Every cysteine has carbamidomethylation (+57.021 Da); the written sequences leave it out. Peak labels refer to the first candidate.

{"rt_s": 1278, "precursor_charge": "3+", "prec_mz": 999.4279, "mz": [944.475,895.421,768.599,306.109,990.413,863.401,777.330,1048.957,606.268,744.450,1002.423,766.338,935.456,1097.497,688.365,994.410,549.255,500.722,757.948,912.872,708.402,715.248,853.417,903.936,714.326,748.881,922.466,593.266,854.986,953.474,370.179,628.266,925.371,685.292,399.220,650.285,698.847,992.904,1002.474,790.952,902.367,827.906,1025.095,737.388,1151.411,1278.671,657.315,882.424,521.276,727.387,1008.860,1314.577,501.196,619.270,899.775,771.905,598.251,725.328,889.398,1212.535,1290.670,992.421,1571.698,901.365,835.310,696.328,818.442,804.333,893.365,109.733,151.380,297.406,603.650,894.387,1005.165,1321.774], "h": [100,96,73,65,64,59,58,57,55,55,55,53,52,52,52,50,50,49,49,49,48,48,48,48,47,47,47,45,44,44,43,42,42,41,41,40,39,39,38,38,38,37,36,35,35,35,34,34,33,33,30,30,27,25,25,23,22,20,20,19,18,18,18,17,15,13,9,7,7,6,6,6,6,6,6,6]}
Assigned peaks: 725.328 is y6+ | 893.365 is y16++ | 901.365 is b9+ | 1097.497 is b11+ | 990.413 is y18-NH3++
Peptide candidates:
1. QQDGSQAGEVPNPFNDPSMSNAMMNMAK, probability 60%
Observed mass: 2995.262 Da

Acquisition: Sample from Saccharomyces cerevisiae. Isolated vacuoles digested with the iST kit; label-free DDA-PASEF on a timsTOF Pro; searched against UniProt yeast with PEAKS Studio X at 1% FDR. Conditions of this sample: strain: BY4741; material: isolated vacuoles; genotype: vps35 deletion; time: stationary phase. The peptides result from digestion with trypsin. Instrument for these spectra: timsTOF Pro.